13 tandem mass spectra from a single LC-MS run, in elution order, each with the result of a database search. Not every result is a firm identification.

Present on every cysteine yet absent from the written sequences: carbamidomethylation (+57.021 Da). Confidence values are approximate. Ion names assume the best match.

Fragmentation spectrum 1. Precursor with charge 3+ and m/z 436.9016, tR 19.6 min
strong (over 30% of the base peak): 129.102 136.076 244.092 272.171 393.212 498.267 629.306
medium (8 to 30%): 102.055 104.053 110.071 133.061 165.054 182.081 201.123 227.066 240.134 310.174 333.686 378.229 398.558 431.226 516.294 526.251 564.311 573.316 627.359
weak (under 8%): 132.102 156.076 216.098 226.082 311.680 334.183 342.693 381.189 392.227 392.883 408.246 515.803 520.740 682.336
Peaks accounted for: 102.055 imm E, 136.076 imm Y, 182.081 y1, 201.123 a2, 310.174 y2, 333.686 b6-H2O++, 334.183 b6-NH3++, 342.693 b6++, 392.227 b7++, 398.558 y10+++, 431.226 parent-NH3+++, 526.251 y4, 564.311 b10++, 627.359 b5, 682.336 y6
First choice: DLRNKGVSEKY [confident, 99%]
Calculated monoisotopic mass: 1307.6834 Da

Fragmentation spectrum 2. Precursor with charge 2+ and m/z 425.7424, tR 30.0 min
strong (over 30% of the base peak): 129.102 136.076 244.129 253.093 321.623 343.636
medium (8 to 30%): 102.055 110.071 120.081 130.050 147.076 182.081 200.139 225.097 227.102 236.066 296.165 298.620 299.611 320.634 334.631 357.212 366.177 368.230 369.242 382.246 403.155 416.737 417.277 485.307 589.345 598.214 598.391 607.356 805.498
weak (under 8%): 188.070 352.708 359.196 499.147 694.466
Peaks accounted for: 110.071 imm H, 130.050 y1-NH3, 147.076 y1, 225.097 a2, 227.102 y2-NH3, 244.129 y2, 253.093 b2, 352.708 b6++, 357.212 y3, 366.177 b3, 368.230 y6++, 416.737 parent-H2O++, 485.307 y4, 589.345 b5-H2O, 598.391 y5, 607.356 b5
First choice: DHIKLPQ [confident, 99%]
Calculated monoisotopic mass: 849.4709 Da

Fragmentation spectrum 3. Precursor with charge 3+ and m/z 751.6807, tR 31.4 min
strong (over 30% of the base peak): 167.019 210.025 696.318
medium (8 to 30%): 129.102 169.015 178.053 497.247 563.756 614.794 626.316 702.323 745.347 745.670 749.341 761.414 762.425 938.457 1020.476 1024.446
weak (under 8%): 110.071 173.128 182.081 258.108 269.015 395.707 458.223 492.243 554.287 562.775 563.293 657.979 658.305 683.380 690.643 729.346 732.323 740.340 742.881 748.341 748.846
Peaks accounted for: 110.071 imm H, 395.707 b6++, 497.247 b4, 614.794 b10++, 745.347 parent-H2O+++, 745.670 parent-NH3+++, 1024.446 y8
First choice: RQPDRHPPEDFRHSSEDF via the M+1 peak [possible, 60%]

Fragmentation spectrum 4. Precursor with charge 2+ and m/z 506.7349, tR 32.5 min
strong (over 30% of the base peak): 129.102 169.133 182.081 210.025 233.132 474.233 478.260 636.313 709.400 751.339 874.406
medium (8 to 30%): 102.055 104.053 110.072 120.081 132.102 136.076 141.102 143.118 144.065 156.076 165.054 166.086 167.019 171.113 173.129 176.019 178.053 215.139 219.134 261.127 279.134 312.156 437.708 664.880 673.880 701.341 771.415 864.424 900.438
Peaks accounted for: 104.053 imm M, 132.102 y1, 219.134 y2, 233.132 a2, 261.127 b2, 312.156 b3-CH4SO, 474.233 parent-CH4SO++, 636.313 y5, 751.339 y6, 864.424 y7
First choice: M(ox)LDCRTSL via the M+1 peak [confident, 99%]
Calculated monoisotopic mass: 1010.4525 Da

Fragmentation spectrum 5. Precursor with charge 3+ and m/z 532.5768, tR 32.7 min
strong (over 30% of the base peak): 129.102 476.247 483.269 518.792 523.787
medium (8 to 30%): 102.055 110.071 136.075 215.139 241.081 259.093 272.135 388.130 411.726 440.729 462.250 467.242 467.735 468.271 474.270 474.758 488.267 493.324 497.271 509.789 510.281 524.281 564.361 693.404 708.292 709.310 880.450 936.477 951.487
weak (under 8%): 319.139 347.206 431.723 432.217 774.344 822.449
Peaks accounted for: 102.055 imm E, 110.071 imm H, 136.075 imm Y, 319.139 y2, 708.292 y6, 774.344 b6
First choice: KLCDEQLSSQSHY via the M+1 peak [likely, 80%]

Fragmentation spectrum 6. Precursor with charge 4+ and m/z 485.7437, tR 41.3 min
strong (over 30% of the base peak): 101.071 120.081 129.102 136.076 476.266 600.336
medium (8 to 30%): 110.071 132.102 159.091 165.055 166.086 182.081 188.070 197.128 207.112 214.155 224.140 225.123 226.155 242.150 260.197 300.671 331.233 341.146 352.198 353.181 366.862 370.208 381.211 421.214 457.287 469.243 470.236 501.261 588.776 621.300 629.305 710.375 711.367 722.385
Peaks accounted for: 101.071 imm Q, 110.071 imm H, 120.081 imm F, 136.076 imm Y, 182.081 y1, 366.862 b9+++, 501.261 b8++, 629.305 b5
First choice: FKDTHPKFPAGGKMSQY via the M+1 peak [probable, 85%]
Calculated monoisotopic mass: 1937.9458 Da

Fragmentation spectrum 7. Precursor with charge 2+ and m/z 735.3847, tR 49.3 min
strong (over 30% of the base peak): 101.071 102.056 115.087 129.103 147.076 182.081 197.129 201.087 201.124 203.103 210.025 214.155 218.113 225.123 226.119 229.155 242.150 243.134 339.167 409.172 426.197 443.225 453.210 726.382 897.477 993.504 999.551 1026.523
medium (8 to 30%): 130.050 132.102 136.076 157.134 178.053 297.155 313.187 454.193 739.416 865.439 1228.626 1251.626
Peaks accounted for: 101.071 a1, 102.056 imm E, 132.102 y1, 214.155 a2, 225.123 b2-NH3, 242.150 b2, 243.134 y2-H2O, 313.187 int PSK, 339.167 b3-H2O, 453.210 b4-H2O, 454.193 b4-NH3, 726.382 parent-H2O++, 865.439 b8-NH3, 993.504 b9-NH3, 999.551 y9, 1228.626 y11
First choice: QLDNPSKVQQAEL [probable, 90%]
Calculated monoisotopic mass: 1468.7522 Da

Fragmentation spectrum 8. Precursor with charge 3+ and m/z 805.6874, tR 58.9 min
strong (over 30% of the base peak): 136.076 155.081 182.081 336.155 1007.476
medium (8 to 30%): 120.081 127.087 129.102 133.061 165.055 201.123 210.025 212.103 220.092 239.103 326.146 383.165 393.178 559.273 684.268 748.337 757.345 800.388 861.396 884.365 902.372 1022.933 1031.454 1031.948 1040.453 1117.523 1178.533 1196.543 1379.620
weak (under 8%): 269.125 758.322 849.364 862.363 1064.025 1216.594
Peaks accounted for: 120.081 imm F, 127.087 int GP-CO, 136.076 imm Y, 155.081 int GP, 182.081 y1, 212.103 int GGP, 239.103 y2, 269.125 b4, 326.146 b5, 336.155 y3, 383.165 b6, 393.178 y4, 684.268 b9-NH3, 757.345 y17++, 758.322 b10, 849.364 y20-NH3++, 884.365 b12-H2O, 902.372 b12, 1031.454 b26-H2O++, 1031.948 b26-NH3++, 1040.453 b26++, 1196.543 y14
First choice: GGGPGGGNFGGSPGYGGGR(me2)GGYGGGGPGY [unlikely, 35%]

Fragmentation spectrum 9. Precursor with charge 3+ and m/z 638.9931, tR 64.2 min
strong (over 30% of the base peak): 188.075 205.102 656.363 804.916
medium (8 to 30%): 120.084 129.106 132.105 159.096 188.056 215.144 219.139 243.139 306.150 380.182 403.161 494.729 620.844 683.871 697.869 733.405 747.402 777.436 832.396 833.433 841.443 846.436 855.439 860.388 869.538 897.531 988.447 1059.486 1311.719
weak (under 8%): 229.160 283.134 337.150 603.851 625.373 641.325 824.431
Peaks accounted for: 403.161 y3-H2O, 641.325 b11++, 697.869 b12++, 747.402 b13++, 777.436 b7, 804.916 b14++, 846.436 b15-H2O++, 855.439 b15++
First choice: LHRVVGDSRCTLVDTW via the M+1 peak [probable, 90%]
Calculated monoisotopic mass: 1912.9578 Da

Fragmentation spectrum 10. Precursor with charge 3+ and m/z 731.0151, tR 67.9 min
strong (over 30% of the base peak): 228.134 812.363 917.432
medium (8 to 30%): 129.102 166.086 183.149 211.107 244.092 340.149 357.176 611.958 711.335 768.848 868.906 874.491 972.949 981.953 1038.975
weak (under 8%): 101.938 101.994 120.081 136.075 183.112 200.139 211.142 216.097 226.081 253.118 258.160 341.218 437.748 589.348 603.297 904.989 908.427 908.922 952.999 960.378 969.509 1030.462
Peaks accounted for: 120.081 imm F, 166.086 y1, 183.149 int PL-CO, 200.139 a2, 211.107 b2-NH3, 211.142 int PL, 216.097 int NE-CO, 226.081 int NE-H2O, 228.134 b2, 244.092 int NE, 340.149 b3-NH3, 357.176 b3, 437.748 y7++, 589.348 y5, 603.297 y10++, 611.958 y16+++, 711.335 y12++, 768.848 y13++, 812.363 y14++, 868.906 y15++, 874.491 y7, 908.427 y16-H2O++, 908.922 y16-NH3++, 917.432 y16++, 972.949 y17-H2O++, 981.953 y17++, 1030.462 y18-NH3++, 1038.975 y18++
First choice: INEPLSDSESEDERPRAVF via the M+1 peak [confident, 99%]
Calculated monoisotopic mass: 2189.0237 Da

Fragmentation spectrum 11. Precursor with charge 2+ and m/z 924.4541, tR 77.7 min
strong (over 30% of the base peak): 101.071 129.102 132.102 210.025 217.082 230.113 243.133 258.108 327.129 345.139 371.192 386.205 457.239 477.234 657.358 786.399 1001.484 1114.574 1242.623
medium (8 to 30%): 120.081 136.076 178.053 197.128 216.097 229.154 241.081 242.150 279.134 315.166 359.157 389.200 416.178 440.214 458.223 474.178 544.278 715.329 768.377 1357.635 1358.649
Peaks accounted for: 101.071 imm Q, 132.102 y1, 216.097 int SQ, 217.082 int ES, 230.113 int TQ, 242.150 int QL, 243.133 y2-H2O, 258.108 int QE, 315.166 b3, 327.129 int ESQ-H2O, 345.139 int ESQ, 359.157 int TQE, 371.192 y3-H2O, 386.205 b4, 389.200 y3, 440.214 b5-NH3, 457.239 b5, 458.223 int LESQ, 544.278 b6, 657.358 b7, 715.329 y6-H2O, 768.377 b8-H2O, 786.399 b8, 1001.484 b10, 1114.574 b11, 1242.623 b12, 1357.635 b13, 1358.649 b13 isotope
First choice: AKDAASLESQLQDTQEL via the M+1 peak [confident, 99%]
Calculated monoisotopic mass: 1845.8956 Da

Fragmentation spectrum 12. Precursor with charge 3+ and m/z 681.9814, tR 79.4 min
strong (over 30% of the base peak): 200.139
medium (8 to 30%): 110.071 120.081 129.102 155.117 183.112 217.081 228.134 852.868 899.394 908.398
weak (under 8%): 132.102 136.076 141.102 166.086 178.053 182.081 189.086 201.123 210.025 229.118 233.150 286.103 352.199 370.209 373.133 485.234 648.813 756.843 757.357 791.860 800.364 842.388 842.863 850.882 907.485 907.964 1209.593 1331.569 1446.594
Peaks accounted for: 110.071 imm H, 132.102 y1, 136.076 imm Y, 189.086 int TS, 200.139 a2, 201.123 int ID-CO, 217.081 int DT, 228.134 b2, 229.118 int ID, 233.150 y2, 352.199 y3-H2O, 370.209 y3, 485.234 y4, 648.813 y11++, 756.843 y13++, 800.364 y14++, 850.882 y15++, 899.394 y16-H2O++, 908.398 y16++, 1209.593 y10
First choice: NIDTSSESPDHYLVDHTL via the M+1 peak [confident, 99%]
Calculated monoisotopic mass: 2041.9229 Da

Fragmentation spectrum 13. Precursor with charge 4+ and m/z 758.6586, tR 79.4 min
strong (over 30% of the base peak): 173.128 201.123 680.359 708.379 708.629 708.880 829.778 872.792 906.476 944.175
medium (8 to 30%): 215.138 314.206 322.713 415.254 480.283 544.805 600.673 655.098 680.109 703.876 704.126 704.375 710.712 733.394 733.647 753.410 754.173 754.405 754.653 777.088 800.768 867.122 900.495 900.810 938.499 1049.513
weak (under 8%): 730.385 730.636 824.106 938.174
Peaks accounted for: 173.128 a2, 201.123 b2, 215.138 int LT, 314.206 b3, 322.713 y5++, 415.254 b4, 480.283 y8++, 544.805 y9++, 600.673 y16+++, 680.109 y25++++, 680.359 y25++++ isotope, 708.379 y26++++, 708.629 y26++++ isotope, 708.880 y26++++ 2nd isotope, 710.712 y19+++, 753.410 y20+++, 777.088 y21+++, 800.768 y22+++, 829.778 y23+++, 872.792 y24+++, 906.476 y25+++, 944.175 y26+++
First choice: TVLTESAAKNTDAVRAAKDEVSESRRLL via the M+1 peak [likely, 80%]; alternatively TVLTESAAKN(deam)TDAVRAAKDEVSESRRLL [unlikely, 5%]
The extra dalton could be deamidation or an isotope peak.

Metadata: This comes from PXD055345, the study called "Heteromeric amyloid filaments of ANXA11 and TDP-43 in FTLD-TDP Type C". Taxon: Homo sapiens. The sample was digested using chymotrypsin. Mass spectrometer Q Exactive Plus, fragmentation HCD.